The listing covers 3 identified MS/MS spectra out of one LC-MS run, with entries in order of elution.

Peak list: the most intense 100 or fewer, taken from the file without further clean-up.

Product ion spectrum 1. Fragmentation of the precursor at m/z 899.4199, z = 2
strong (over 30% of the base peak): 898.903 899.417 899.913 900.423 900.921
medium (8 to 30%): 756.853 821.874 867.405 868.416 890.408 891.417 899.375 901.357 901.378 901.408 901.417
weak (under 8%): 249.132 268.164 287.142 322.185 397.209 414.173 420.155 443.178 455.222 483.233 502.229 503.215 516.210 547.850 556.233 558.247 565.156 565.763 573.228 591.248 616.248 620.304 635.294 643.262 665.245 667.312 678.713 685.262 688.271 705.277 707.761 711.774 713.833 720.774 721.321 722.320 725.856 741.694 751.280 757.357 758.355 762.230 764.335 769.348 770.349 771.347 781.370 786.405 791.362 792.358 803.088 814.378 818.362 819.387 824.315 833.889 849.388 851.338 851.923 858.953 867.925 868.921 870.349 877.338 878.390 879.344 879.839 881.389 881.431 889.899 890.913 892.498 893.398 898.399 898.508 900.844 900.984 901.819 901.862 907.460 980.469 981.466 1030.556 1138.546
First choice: GVESQGM(+15.99)ILM(+15.99)TTNAEGK
Confidence: 90%
Monoisotopic mass: 1796.8285 Da
Matched intensity: 34%
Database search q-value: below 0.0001
Fragment assignments: 558.247 [b6] | 688.271 [b7-NH3] | 705.277 [b7] | 756.853 [y14++] | 757.357 [y14++ isotope] | 818.362 [b8] | 849.388 [y8-H2O] | 890.408 [parent-H2O++] | 890.913 [parent-H2O++ isotope] | 891.417 [parent-H2O++ 2nd isotope] | 899.417 [parent++] | 899.913 [parent++ isotope] | 980.469 [y9] | 981.466 [y9 isotope]

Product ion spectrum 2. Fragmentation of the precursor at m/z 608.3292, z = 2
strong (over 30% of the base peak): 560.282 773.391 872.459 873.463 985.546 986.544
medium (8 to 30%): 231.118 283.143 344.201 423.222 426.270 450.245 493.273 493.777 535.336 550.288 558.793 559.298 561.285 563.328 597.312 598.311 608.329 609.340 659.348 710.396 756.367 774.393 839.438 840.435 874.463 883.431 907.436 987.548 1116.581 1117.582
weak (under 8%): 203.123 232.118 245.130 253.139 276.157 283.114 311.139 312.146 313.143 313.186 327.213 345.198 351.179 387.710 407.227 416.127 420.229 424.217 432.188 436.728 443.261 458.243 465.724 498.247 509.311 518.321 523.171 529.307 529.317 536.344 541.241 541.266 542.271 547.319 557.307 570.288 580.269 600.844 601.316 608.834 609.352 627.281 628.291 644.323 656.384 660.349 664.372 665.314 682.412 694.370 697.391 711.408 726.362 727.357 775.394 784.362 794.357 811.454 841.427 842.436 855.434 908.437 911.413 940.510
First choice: VMLVNVHFEK
Confidence: 99%
Monoisotopic mass: 1214.6482 Da
Matched intensity: 72%
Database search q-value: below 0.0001
Fragment assignments: 203.123 [a2] | 231.118 [b2] | 245.130 [int. ML] | 276.157 [y2] | 313.186 [int. VNV] | 344.201 [b3] | 351.179 [int. NVH] | 423.222 [y3] | 426.270 [int. LVNV] | 436.728 [y7++] | 443.261 [b4] | 450.245 [int. VNVH] | 458.243 [int. MLVN] | 493.273 [y8++] | 493.777 [y8++ isotope] | 498.247 [int. NVHF] | 529.317 [a5] | 542.271 [y4-H2O] | 550.288 [y9-NH3++] | 557.307 [b5] | 558.793 [y9++] | 559.298 [y9++ isotope] | 560.282 [y4] | 561.285 [y4 isotope] | 608.329 [parent++] | 608.834 [parent++ isotope] | 656.384 [b6] | 659.348 [y5] | 660.349 [y5 isotope] | 756.367 [y6-NH3] | 773.391 [y6] | 774.393 [y6 isotope] | 775.394 [y6 2nd isotope] | 855.434 [y7-NH3] | 872.459 [y7] | 873.463 [y7 isotope] | 874.463 [y7 2nd isotope] | 940.510 [b8] | 985.546 [y8] | 986.544 [y8 isotope] | 987.548 [y8 2nd isotope] | 1116.581 [y9] | 1117.582 [y9 isotope]

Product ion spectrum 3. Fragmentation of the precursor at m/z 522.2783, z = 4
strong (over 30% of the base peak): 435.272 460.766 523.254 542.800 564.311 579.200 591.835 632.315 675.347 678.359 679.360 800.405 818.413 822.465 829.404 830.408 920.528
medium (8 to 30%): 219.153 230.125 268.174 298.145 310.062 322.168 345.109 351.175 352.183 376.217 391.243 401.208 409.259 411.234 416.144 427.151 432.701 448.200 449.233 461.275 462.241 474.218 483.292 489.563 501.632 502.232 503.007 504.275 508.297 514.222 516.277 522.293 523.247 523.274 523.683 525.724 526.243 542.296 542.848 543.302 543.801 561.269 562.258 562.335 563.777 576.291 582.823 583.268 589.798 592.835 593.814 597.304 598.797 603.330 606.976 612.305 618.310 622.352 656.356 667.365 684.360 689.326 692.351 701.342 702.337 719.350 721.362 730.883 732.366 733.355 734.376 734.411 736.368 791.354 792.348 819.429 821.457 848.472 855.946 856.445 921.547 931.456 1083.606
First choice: LVYADNDIVYVSIHSLHK
Confidence: 90%
Monoisotopic mass: 2085.0895 Da
Matched intensity: 15%
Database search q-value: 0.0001
Fragment assignments: 376.217 [b3] | 411.234 [y7++] | 460.766 [y8++] | 542.296 [y9++] | 582.823 [y10-H2O++] | 591.835 [y10++] | 603.330 [y5-H2O] | 791.354 [b7] | 821.457 [y7] | 855.946 [y15++] | 856.445 [y15++ isotope] | 920.528 [y8] | 1083.606 [y9]

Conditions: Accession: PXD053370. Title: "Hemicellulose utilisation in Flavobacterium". Species of origin: Flavobacterium sp. F52. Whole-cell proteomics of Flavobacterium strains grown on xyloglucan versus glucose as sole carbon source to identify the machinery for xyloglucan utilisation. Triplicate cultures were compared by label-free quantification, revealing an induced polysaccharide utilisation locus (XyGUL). Sample conditions: material: whole cells; medium: minimal A medium with glucose. Proteins were proteolysed with trypsin. The spectra were recorded on Orbitrap Fusion.